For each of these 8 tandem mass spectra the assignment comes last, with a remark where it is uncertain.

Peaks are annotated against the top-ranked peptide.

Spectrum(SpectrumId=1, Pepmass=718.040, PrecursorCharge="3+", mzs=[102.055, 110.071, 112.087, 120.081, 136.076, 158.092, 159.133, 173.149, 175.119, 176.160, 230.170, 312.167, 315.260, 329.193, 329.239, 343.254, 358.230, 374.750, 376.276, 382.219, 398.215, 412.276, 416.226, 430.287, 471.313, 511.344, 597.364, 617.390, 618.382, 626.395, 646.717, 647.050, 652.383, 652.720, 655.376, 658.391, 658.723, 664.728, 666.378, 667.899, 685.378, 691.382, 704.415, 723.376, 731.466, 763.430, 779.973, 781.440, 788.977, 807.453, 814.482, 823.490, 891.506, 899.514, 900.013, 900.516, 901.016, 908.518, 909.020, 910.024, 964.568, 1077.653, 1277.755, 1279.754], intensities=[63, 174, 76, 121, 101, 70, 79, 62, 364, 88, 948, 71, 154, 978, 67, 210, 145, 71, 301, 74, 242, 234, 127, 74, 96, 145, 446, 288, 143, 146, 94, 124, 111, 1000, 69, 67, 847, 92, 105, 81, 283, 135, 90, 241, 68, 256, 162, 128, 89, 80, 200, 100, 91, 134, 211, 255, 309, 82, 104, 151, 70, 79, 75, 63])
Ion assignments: 175.119 y1 +R, 329.193 y3 +PG, 343.254 b1 +(+229.16)-L, 666.378 b7++, 158.092 y1-NH3, 312.167 y3-NH3, 398.215 y4-H3PO4, 723.376 y7-H3PO4, 597.364 y9-H3PO4++, 412.276 b2-H3PO4, 511.344 b3-H3PO4, 763.430 b5-H3PO4, 382.219 b5-H3PO4++, 617.390 b7-H3PO4++, 779.973 b10-H3PO4++, 315.260 a1, 685.378 precursor-H3PO4+++, 110.071 imm. H, 112.087 imm. R-NH3, 230.170 cleaved tag
Rank 1: (+229.16)-LS(+79.97)VHDLK(+229.16)PLDS(+79.97)PGR (99%)
Share of listed intensity explained: 45%
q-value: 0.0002
Precursor neutral mass: 2151.098 Da

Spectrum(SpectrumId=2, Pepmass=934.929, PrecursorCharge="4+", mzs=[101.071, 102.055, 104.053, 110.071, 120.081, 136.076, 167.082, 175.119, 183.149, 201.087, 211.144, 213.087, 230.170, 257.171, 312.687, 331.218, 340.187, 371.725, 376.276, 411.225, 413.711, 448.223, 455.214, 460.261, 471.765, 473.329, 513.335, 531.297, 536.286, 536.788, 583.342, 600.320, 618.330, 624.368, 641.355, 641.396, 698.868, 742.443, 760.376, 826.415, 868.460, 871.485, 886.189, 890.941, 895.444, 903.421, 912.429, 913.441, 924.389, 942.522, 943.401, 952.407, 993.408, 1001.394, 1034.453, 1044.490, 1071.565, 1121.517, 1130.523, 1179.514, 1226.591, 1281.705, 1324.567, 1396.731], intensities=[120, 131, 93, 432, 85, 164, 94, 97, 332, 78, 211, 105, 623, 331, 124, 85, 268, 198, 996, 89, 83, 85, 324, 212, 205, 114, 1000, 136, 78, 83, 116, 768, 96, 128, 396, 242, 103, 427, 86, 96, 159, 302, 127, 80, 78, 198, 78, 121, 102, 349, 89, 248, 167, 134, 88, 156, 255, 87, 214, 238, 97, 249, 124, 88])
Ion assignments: 376.276 y1 +K(+229.16), 513.335 y2 +H, 257.171 y2++, 641.396 y3 +Q, 742.443 y4 +T, 371.725 y4++, 871.485 y5 +E, 942.522 y6 +A, 471.765 y6++, 1071.565 y7 +E, 536.286 y7++, 1281.705 y9 +PL, 641.355 y9++, 1396.731 y10 +D, 698.868 y10++, 868.460 y13++ +PIE, 331.218 b1 +(+229.16)-T, 460.261 b2 +E, 531.297 b3 +A, 924.389 b6 +S(+79.97)PE, 1001.394 b16++, 624.368 y3-NH3, 312.687 y3-NH3++, 600.320 b4-H3PO4, 826.415 b6-H3PO4, 913.441 b7-H3PO4, 993.408 b7-H2O, 1044.490 b8-H3PO4, 1324.567 b10-H3PO4, 952.407 b16-H3PO4++, 1179.514 b20-H3PO4++, 183.149 PI-CO internal, 201.087 EA internal, 211.144 PI internal, 213.087 DP internal, 340.187 PIE internal, 411.225 PLEA internal, 455.214 PIED internal, 101.071 imm. Q, 102.055 imm. E, 104.053 imm. M, 110.071 imm. H, 230.170 cleaved tag, 536.788 y7++ 13C
Rank 1: (+229.16)-TEAS(+79.97)PESMLS(+79.97)PSHGSNPIEDPLEAETQHK(+229.16) (90%)
Share of listed intensity explained: 84%
Organism: Rattus norvegicus
Precursor neutral mass: 3735.687 Da

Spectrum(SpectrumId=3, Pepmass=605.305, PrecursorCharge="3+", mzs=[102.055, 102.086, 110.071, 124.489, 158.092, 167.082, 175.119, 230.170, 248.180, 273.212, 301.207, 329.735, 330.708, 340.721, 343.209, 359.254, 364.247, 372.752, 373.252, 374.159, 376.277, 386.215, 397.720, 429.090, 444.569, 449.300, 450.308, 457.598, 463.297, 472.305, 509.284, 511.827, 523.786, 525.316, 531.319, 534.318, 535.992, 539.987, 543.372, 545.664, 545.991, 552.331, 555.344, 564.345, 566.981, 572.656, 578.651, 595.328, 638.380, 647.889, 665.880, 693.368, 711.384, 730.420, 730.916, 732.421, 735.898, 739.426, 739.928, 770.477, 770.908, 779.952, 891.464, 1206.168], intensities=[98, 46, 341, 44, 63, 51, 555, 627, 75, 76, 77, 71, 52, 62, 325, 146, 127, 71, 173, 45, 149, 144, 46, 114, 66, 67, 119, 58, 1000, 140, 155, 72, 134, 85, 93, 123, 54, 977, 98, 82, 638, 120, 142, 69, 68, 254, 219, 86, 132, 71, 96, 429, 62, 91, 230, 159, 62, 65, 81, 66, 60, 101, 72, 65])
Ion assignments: 175.119 y1 +R, 343.209 y3 +PA, 301.207 b1 +(+229.16)-A, 329.735 b2++ +K(+229.16), 158.092 y1-NH3, 509.284 y5-H3PO4, 693.368 y7-H3PO4, 891.464 y9-H3PO4, 364.247 b3-H3PO4++, 463.297 b5-H3PO4++, 511.827 b6-H3PO4++, 555.344 b7-H3PO4++, 595.328 b7-H2O++, 735.898 b10-H3PO4++, 273.212 a1, 572.656 precursor-H3PO4+++, 230.170 cleaved tag
Rank 1: (+229.16)-AK(+229.16)S(+79.97)PTPSPS(+79.97)PAR (65%) or (+229.16)-AK(+229.16)SPT(+79.97)PSPS(+79.97)PAR (20%) or (+229.16)-AK(+229.16)S(+79.97)PTPS(+79.97)PSPAR (5%)
Positional isomers that this scan does not fully resolve.
Organism: Rattus norvegicus
Precursor neutral mass: 1812.893 Da

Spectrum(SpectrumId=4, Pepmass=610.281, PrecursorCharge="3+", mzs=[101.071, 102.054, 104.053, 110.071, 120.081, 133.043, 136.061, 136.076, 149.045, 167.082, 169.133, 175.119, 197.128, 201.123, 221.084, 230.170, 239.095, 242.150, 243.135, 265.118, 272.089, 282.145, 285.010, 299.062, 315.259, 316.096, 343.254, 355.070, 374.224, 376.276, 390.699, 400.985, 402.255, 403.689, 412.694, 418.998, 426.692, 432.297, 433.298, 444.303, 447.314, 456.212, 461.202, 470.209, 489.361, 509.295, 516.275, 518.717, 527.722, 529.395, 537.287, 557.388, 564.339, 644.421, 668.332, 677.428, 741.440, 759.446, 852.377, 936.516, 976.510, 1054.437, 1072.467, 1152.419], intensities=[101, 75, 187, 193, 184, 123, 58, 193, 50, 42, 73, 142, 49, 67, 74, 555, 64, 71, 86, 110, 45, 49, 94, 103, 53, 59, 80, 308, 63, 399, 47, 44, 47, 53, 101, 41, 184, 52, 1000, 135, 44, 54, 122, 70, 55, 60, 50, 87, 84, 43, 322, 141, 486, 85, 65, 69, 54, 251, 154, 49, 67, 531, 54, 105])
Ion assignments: 376.276 y1 +K(+229.16), 433.298 y2 +G, 564.339 y3 +M, 677.428 y4 +L, 374.224 b2 +(+229.16)-SG, 537.287 b3 +Y, 668.332 b4 +M, 1152.419 b8, 852.377 b6-H3PO4, 1054.437 b8-H3PO4, 509.295 a3, 104.053 imm. M, 136.076 imm. Y, 230.170 cleaved tag
Rank 1: (+229.16)-SGYMS(+79.97)DSDLMGK(+229.16) (95%)
Share of listed intensity explained: 49%
Precursor neutral mass: 1827.821 Da

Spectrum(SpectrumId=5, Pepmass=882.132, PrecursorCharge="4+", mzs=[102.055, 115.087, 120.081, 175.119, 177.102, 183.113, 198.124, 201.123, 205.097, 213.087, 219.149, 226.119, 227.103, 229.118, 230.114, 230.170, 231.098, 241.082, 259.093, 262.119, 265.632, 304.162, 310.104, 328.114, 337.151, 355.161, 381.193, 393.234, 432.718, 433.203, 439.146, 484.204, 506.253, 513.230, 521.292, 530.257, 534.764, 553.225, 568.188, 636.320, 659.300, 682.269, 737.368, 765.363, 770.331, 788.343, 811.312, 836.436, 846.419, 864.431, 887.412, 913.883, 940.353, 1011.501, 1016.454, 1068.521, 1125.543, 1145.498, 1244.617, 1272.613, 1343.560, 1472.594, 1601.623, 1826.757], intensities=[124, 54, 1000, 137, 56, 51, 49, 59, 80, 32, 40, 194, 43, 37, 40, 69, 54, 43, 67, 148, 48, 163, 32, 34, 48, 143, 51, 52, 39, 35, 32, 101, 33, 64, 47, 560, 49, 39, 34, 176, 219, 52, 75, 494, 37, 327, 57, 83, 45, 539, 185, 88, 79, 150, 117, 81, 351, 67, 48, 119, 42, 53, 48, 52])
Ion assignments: 175.119 y1 +R, 304.162 y2 +E, 433.203 y3 +E, 530.257 y4 +P, 265.632 y4++, 659.300 y5 +E, 788.343 y6 +E, 887.412 y7 +V, 1016.454 y8 +E, 1145.498 y9 +E, 393.234 b1 +(+229.16)-Y, 521.292 b2 +Q, 636.320 b3 +D, 765.363 b4 +E, 864.431 b5 +V, 1011.501 b6 +F, 1068.521 b7 +G, 1125.543 b8 +G, 1272.613 b9 +F, 513.230 y4-NH3, 770.331 y6-H2O, 1343.560 y11-H3PO4, 1472.594 y12-H3PO4, 1826.757 y15-H3PO4, 913.883 y15-H3PO4++, 846.419 b5-H2O, 737.368 a4, 836.436 a5, 1244.617 a9, 177.102 FG-CO internal, 183.113 VT-H2O internal, 198.124 PQ-CO internal, 201.123 VT internal, 205.097 FG internal, 213.087 TE-H2O internal, 226.119 PQ internal, 227.103 EP internal, 229.118 EV internal, 231.098 TE internal, 241.082 EE-H2O internal, 259.093 EE internal, 262.119 FGG internal, 337.151 EPQ-H2O internal, 355.161 EPQ internal, 484.204 EPQE internal, 102.055 imm. E, 120.081 imm. F, 230.170 cleaved tag
Rank 1: (+229.16)-YQDEVFGGFVTEPQEES(+79.97)EEEVEEPEER (99%)
Share of listed intensity explained: 91%
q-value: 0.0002
Organism: Rattus norvegicus
Precursor neutral mass: 3524.499 Da

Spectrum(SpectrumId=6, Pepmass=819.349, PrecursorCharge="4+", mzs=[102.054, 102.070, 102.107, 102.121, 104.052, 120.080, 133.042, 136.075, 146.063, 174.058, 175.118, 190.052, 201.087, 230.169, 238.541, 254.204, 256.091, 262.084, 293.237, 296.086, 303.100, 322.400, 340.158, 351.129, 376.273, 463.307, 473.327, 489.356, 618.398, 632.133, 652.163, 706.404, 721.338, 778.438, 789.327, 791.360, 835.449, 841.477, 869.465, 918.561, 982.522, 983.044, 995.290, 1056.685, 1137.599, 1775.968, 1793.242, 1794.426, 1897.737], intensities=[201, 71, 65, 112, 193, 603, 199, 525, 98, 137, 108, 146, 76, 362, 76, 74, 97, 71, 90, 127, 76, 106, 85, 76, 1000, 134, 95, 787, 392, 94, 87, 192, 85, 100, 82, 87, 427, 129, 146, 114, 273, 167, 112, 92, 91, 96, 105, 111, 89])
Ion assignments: 376.273 y1 +K(+229.16), 489.356 y2 +L, 618.398 y3 +E, 778.438 y4 +C(+57.02), 835.449 y5 +G, 982.522 y6 +F, 174.058 b1 +(+42.01)-M, 303.100 b2 +E, 146.063 a1, 340.158 PQN internal, 102.054 imm. E, 104.052 imm. M, 120.080 imm. F, 133.042 imm. C(cam), 136.075 imm. Y, 230.169 cleaved tag
Rank 1: (+42.01)-MEDSM(+15.99)DMDMS(+79.97)PLRPQNYLFGC(+57.02)ELK(+229.16) (40%) or (+42.01)-MEDS(+79.97)M(+15.99)DMDMSPLRPQNYLFGC(+57.02)ELK(+229.16) (20%) or (+42.01)-MEDS(+79.97)MDM(+15.99)DMSPLRPQNYLFGC(+57.02)ELK(+229.16) (15%) or (+42.01)-MEDS(+79.97)MDMDM(+15.99)SPLRPQNYLFGC(+57.02)ELK(+229.16) (10%)
Positional isomers that this scan does not fully resolve.
Organism: Rattus norvegicus
Precursor neutral mass: 3273.367 Da

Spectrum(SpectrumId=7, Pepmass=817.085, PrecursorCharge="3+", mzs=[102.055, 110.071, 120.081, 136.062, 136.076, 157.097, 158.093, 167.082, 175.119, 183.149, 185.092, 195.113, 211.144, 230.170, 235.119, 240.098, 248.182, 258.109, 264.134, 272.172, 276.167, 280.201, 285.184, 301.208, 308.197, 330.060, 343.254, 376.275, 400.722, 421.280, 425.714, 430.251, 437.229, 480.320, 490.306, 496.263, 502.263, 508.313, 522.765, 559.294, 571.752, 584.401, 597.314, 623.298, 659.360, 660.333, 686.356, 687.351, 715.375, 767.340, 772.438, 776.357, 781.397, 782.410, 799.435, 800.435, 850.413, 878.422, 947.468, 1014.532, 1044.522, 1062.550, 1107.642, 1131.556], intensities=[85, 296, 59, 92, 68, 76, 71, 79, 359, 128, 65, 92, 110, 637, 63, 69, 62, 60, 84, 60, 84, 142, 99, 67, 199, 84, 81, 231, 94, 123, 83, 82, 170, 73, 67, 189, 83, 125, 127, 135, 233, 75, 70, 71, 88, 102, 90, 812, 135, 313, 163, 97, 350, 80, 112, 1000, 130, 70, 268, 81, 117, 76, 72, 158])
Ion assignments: 175.119 y1 +R, 496.263 y4 +PHS, 597.314 y5 +T, 781.397 y7 +PS, 571.752 y10++ +PPS(+79.97), 301.208 b1 +(+229.16)-A, 430.251 b2 +E, 559.294 b3 +E, 687.351 b4 +Q, 800.435 b5 +L, 1107.642 b8 +PPL, 158.093 y1-NH3, 850.413 y8-H3PO4, 425.714 y8-H3PO4++, 947.468 y9-H3PO4, 1044.522 y10-H3PO4, 522.765 y10-H3PO4++, 1131.556 y11-H3PO4, 659.360 a4, 772.438 a5, 157.097 SP-CO internal, 167.082 SP-H2O internal, 183.149 LP-CO internal, 185.092 SP internal, 195.113 PP internal, 211.144 LP internal, 235.119 PH internal, 240.098 EQ-H2O internal, 258.109 EQ internal, 308.197 LPP internal, 421.280 LPPL internal, 508.313 PPLLS internal, 102.055 imm. E, 110.071 imm. H, 230.170 cleaved tag
Rank 1: (+229.16)-AEEQLPPLLSPPS(+79.97)PSTPHSR (98%)
Share of listed intensity explained: 70%
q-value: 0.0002
Organism: Rattus norvegicus
Precursor neutral mass: 2448.233 Da

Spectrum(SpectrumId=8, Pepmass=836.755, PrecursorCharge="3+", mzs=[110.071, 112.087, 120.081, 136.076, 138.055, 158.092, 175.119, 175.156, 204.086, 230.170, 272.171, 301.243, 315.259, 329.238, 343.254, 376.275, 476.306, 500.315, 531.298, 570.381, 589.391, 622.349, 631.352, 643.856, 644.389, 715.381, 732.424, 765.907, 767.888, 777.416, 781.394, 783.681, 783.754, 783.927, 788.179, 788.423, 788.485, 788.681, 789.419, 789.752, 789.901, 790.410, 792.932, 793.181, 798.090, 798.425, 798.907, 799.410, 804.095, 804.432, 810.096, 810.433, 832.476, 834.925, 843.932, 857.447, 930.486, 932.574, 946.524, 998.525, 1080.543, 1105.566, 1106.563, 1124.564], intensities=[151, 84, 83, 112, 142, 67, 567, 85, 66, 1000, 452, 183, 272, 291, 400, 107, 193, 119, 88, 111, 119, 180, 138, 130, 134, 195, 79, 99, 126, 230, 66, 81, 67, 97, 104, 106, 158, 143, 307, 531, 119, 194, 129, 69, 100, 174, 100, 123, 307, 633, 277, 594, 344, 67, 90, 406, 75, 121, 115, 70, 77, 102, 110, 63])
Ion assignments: 175.119 y1 +R, 631.352 y6, 857.447 y8 +PE, 329.238 b1 +(+229.16)-V, 476.306 b2 +F, 589.391 b3 +L, 832.476 b5 +QD, 946.524 b6 +N, 643.856 b9++ +PSR, 158.092 y1-NH3, 1124.564 y11-H3PO4, 789.901 y15-H3PO4++, 777.416 b12-H3PO4++, 301.243 a1, 804.095 precursor-H3PO4+++, 112.087 imm. R-NH3, 120.081 imm. F, 230.170 cleaved tag, 804.432 precursor-H3PO4+++ 13C
Rank 1: (+229.16)-VFLQDNPSRPTS(+79.97)PEAGNTLR (85%)
Share of listed intensity explained: 42%
Organism: Rattus norvegicus
Precursor neutral mass: 2507.243 Da

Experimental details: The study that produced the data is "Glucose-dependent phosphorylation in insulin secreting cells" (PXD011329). The material is from Rattus norvegicus. Protease used: trypsin. Instrument | LTQ Orbitrap Elite.